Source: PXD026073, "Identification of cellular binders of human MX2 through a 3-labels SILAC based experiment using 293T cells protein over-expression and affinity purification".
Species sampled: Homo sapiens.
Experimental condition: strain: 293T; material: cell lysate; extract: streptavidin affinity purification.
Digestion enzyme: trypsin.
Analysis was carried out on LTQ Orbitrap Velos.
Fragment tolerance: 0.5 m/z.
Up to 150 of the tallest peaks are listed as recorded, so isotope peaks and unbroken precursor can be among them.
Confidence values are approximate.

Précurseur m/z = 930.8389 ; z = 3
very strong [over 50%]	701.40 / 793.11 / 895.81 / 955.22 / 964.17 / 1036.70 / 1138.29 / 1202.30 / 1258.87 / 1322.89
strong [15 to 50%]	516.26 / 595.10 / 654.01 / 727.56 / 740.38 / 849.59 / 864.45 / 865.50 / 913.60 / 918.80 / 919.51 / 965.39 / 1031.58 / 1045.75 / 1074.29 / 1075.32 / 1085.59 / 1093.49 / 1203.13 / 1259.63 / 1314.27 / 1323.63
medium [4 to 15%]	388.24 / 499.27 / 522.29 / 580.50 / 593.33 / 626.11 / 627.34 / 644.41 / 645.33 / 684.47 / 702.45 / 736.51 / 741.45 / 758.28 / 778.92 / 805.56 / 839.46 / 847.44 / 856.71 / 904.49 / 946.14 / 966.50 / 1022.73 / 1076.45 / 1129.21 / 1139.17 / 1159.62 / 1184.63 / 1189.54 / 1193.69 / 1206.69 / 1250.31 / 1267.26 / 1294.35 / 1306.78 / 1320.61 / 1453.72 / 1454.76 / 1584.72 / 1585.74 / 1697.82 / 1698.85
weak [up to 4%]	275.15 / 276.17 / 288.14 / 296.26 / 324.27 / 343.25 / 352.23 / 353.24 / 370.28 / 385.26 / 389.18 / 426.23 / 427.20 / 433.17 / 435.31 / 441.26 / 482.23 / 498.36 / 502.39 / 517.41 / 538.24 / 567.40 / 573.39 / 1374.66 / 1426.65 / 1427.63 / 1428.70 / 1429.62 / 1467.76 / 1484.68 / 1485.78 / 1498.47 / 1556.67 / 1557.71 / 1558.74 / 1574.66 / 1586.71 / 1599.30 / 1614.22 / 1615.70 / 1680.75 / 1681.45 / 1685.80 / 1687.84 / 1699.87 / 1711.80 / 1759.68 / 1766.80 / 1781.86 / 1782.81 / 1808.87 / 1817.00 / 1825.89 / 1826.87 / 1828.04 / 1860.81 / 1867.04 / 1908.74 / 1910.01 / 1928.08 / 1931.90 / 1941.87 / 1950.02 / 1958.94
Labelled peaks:
388.24 y3
516.26 y4
644.41 y5
701.40 y6
864.45 y7
1093.49 y9
1206.69 y10
1484.68 y12
482.23 b4
805.56 b7
1031.58 b9
1159.62 b10
580.50 b10^2+
1306.78 b11
654.01 b11^2+
1453.72 b12
727.56 b12^2+
1584.72 b13
793.11 b13^2+
1697.82 b14
849.59 b14^2+
913.60 b15^2+
964.17 b16^2+
1045.75 b17^2+
1074.29 b18^2+
1138.29 b19^2+
1202.30 b20^2+
1258.87 b21^2+
1322.89 b22^2+
498.36 y4-H2O
499.27 y4-NH3
627.34 y5-NH3
684.47 y6-NH3
847.44 y7-NH3
1189.54 y10-NH3
1320.61 y11-NH3
904.49 b15-H2O^2+
955.22 b16-H2O^2+
1036.70 b17-H2O^2+
1129.21 b19-H2O^2+
567.40 a5
595.10 b5 or y10-H2O^2+
389.18 y3 isotope
517.41 y4 isotope
645.33 y5 isotope
702.45 y6 isotope
865.50 y7 isotope
1454.76 b12 isotope
1485.78 y12 isotope
1585.74 b13 isotope
1698.85 b14 isotope
Candidates, best first:
  ISSH(+57.02)IPLIIQFFMLQTYGQQLQK	unlikely, 35%
  (+57.02)-ISSHIPLIIQFFMLQTYGQQLQK	unlikely, 35%
The fragments leave the site open.
Neutral mass: 2789.495 Da